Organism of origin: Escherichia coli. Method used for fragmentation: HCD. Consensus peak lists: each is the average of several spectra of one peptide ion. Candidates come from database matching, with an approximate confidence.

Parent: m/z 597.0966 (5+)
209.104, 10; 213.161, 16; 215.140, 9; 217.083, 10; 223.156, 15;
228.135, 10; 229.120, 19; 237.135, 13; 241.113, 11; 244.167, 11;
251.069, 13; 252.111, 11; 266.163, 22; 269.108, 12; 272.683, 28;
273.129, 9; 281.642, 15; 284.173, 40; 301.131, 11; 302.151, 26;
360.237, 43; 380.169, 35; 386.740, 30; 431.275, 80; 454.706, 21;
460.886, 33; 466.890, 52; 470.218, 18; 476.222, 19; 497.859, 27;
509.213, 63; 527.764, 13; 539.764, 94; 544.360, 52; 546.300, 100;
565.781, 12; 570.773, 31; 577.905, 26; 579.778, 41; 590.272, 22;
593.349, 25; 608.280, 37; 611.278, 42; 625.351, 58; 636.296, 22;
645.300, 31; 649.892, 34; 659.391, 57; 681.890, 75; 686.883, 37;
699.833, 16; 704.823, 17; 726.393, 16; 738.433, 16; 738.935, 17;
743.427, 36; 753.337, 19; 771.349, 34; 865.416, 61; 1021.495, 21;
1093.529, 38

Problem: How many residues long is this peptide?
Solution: It contains 26 residues.

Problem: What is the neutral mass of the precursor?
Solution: Applying (m/z − 1.00728) × 5 yields 2980.447 Da.

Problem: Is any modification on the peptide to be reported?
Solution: Yes; phosphorylation on H12 and oxidation on M22.

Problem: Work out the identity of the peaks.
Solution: 228.14 internal LGG, 252.11 b3, 266.16 y2-H2O, 284.17 y2, 380.17 b4, 454.71 b8^2, 509.21 b5, 570.77 b10-H2O^2, 579.78 b10^2, 590.27 b6-H2O, 593.35 y12-CH4SO^2, 608.28 b6, 625.35 y12^2, 636.30 b11-H2O^2, 645.30 b11^2, 649.89 y13-CH4SO^2, 681.89 y13^2, 738.43 y14^2, 738.94 y14^2 iso1, 753.34 b7-H2O, 771.35 b7, 1021.50 b9

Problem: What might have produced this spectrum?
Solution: HGGQEVYHIHMH(+79.97)LLGGRPLGPM(+15.99)LAHK
How sure: 99%
Lower-ranked matches: -